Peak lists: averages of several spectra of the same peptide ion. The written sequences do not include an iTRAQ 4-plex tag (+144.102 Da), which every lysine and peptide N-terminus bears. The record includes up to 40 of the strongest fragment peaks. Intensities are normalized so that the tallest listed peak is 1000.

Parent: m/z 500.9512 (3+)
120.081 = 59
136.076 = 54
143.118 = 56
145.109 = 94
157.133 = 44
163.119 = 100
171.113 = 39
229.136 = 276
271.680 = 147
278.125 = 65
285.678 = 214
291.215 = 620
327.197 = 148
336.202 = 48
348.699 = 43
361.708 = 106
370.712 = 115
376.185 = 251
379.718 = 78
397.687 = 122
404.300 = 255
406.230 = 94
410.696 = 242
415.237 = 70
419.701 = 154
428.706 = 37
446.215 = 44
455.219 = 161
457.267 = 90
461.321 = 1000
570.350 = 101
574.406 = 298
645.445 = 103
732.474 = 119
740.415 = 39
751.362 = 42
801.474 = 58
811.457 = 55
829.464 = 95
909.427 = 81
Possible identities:
  RSS(+79.97)ITSALGLK (prob. 70%)
  RS(+79.97)SITSALGLK (prob. 25%)
Peak assignments under the best match: 461.321 = y3 | 291.215 = y1 | 574.406 = y4 | 229.136 = b3-H3PO4^2 | 404.300 = y2 | 376.185 = b5-H2O^2 | 285.678 = b4-H3PO4^2 | 455.219 = b7-H2O^2 | 419.701 = b6-H2O^2 | 732.474 = y6 | 645.445 = y5 | 570.350 = b4-H3PO4 | 829.464 = b7-H3PO4 | 145.109 = whole tag | 457.267 = b3-H3PO4 | 909.427 = b7-H2O | 379.718 = b6-H3PO4^2 | 415.237 = b7-H3PO4^2 | 278.125 = b3^2 | 143.118 = int(LG-CO) | 336.202 = b5-H3PO4^2 | 751.362 = b5-H2O | 171.113 = int(LG) | 428.706 = b6^2

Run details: The biological material was derived from Mus musculus. Fragmentation method: HCD.